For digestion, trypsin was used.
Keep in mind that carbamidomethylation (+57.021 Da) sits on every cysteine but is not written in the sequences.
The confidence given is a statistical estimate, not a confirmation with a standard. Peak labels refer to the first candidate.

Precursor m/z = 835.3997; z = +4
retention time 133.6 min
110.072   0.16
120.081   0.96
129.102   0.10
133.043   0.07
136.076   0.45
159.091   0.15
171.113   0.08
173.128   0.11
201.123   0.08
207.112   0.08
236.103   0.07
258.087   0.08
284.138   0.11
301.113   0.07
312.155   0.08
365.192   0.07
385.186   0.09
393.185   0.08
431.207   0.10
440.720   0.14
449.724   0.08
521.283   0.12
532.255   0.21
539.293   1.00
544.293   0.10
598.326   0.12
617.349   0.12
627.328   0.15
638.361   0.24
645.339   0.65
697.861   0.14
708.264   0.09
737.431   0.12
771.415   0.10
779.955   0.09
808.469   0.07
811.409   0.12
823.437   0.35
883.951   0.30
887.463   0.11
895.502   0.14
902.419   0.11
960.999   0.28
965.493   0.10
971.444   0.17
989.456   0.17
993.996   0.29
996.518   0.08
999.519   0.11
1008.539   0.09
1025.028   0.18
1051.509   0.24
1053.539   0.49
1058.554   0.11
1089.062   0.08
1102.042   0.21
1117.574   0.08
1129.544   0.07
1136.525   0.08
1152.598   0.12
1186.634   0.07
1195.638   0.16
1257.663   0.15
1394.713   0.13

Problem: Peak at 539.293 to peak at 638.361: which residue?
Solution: For a gap of 99.068, the match is valine (V), with residue mass 99.068.

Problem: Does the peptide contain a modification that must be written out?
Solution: The answer is no.

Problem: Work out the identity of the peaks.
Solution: 539.293 y5; 638.361 y6 +V; 737.431 y7 +V; 808.469 y8 +A; 895.502 y9 +S; 1058.554 y10 +Y; 1186.634 y11 +Q; 1257.663 y12 +A; 1394.713 y13 +H; 697.861 y13^2; 883.951 y16^2 +VCI; 965.493 y17^2 +Y; 993.996 y18^2 +G; 1051.509 y19^2 +D; 1102.042 y20^2 +T; 385.186 b3 +TPW; 532.255 b4 +F; 645.339 b5 +L; 902.419 b7 +PC; 989.456 b8 +S; 1136.525 b9 +F; 129.102 y1-H2O; 521.283 y5-H2O; 627.328 b5-H2O; 971.444 b8-H2O; 171.113 a2; 617.349 a5; 284.138 int(PW); 393.185 int(PTGH); 431.207 int(PWF); 544.293 int(PWFL); 708.264 int(PCSFTD); 110.072 imm(H); 120.081 imm(F); 133.043 imm(C(cam)); 136.076 imm(Y); 159.091 imm(W)

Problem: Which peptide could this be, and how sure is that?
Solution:
- TPWFLPCSFTDGYVCIHAQYSAVVPTGHK: 0.99